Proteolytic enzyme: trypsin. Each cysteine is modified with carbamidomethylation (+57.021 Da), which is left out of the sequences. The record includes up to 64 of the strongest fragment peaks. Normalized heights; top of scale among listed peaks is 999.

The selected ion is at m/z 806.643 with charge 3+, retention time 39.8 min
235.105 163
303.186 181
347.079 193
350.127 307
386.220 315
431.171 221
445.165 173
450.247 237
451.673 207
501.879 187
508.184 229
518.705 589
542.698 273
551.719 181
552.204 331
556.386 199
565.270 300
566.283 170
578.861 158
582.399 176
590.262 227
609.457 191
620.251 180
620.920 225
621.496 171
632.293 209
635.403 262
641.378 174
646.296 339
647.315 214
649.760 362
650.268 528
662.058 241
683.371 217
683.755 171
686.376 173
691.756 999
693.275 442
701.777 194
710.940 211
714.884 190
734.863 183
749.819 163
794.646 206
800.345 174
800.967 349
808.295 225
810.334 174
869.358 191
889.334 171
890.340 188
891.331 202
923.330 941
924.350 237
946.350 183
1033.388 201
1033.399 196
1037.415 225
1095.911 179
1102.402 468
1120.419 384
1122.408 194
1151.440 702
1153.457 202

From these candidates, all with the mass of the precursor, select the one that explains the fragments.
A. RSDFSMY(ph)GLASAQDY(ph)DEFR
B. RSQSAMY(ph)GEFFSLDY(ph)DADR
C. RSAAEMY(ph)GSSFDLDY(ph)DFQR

Result: C, RSAAEMY(ph)GSSFDLDY(ph)DFQR. Totals of matched b and y ions: 1 for A, 1 for B and 17 for C.

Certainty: confident
Peak identities: 386.22: b4+, 445.17: b7++, 450.25: y3+, 508.18: b9-H2O++, 518.71: y7++, 552.20: b10-NH3++, 565.27: y4+, 646.30: b6+, 649.76: y9++, 650.27: y9++ isotope, 691.76: b12++, 693.28: y10++, 800.97: precursor-NH3+++, 808.30: y5+, 889.33: b7+, 890.34: b7+ isotope, 923.33: y6+, 946.35: b8+, 1033.39: b9+, 1102.40: b10-H2O+, 1120.42: b10+, 1122.41: b18++, 1151.44: y8+